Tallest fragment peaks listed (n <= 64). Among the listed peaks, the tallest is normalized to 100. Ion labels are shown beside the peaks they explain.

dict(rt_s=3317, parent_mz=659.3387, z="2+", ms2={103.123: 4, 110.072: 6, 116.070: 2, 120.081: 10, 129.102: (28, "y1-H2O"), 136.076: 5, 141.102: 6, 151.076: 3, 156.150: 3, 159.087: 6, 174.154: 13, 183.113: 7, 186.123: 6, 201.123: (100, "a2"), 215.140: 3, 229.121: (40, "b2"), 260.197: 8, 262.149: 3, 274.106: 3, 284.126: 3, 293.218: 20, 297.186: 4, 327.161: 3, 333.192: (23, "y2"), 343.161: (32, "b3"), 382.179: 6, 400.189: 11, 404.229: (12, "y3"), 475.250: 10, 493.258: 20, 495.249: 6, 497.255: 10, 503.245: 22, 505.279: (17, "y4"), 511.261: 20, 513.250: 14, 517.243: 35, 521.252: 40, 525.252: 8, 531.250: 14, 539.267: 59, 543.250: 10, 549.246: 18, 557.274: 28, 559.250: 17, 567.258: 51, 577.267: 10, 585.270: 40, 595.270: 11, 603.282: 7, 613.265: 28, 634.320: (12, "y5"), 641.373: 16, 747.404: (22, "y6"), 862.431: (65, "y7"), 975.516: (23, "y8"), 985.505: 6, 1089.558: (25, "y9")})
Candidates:
  DLNIDLETAWK (99%)
Precursor error: +1.2 ppm
Explained intensity: 39%
Order not shown by the fragments: D1-L2, W10-K11

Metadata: Peptides were produced with trypsin as the protease.